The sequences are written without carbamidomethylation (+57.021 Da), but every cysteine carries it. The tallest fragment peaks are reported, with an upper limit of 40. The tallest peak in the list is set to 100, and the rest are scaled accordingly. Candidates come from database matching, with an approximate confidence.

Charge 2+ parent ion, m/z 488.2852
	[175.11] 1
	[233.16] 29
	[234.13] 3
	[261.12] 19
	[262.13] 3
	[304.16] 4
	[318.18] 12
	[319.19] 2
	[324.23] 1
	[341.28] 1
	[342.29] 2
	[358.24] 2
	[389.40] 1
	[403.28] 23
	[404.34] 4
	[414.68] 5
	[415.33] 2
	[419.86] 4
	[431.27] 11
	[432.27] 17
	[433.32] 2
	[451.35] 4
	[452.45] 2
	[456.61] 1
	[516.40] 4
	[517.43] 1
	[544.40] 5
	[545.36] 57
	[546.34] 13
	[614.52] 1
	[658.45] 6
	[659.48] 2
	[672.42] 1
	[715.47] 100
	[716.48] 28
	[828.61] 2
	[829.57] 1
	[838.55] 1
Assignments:
233.16	a2
261.12	b2
304.16	y2
318.18	b3
403.28	a4
431.27	b4
432.27	y3
433.32	y3 13C
516.40	a5
544.40	b5
545.36	y4
546.34	y4 13C
658.45	y5
659.48	y5 13C
672.42	b6
715.47	y6
716.48	y6 13C
Ranked matches:
- FLGILQER | 0.99
Mods: none | Chemical formula: C45H74N12O12 | Mass error: +1.0 ppm | Explained intensity: 88% | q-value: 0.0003 | Protein's organism: Mesomycoplasma hyopneumoniae | Neutral mass: 974.556 Da | Stretches of unproven order: F1-L2, E7-R8

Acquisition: The study covers Mesomycoplasma hyopneumoniae 232 and Mycoplasma feriruminatoris. Experimental condition: strain: 232; material: cells; medium: Hayflick medium without glucose with 0.5% sodium pyruvate; time: 48 h growth. The protein sample was treated with trypsin for digestion. Fragment spectra were generated by CID and measured on LTQ Orbitrap Velos. MS2 resolution: low (0.5 m/z tolerance).